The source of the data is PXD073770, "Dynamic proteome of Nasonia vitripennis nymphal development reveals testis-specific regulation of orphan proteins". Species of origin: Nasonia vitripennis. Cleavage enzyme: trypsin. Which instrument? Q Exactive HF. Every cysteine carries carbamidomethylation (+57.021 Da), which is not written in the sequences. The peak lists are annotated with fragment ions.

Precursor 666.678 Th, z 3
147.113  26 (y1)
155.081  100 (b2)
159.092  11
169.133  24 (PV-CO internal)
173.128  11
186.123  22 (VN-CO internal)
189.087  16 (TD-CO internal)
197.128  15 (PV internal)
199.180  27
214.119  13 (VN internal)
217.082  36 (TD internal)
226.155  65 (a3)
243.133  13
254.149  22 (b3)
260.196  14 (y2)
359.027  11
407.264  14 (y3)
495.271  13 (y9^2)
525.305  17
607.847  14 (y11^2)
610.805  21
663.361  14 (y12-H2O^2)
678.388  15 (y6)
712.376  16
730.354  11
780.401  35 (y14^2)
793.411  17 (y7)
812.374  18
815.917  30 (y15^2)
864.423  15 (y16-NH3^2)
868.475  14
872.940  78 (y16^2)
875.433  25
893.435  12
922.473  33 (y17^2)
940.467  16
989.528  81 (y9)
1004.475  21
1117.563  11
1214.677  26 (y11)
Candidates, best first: {"GPVNATDEPKPVDAAEFLK": "99%"}
Elemental formula: C89H140N22O30
Calculated monoisotopic mass: 1997.0106 Da
Matched intensity: 74%
Bonds covered: 11 of 18
Protein match: Menorin-like domain-containing protein (100115541, A0A7M7ILL9)
Observed mass: 1997.012 Da
Order taken from the database: G1-P2, T6-E8, P9-K10, P11-V12, A14-E16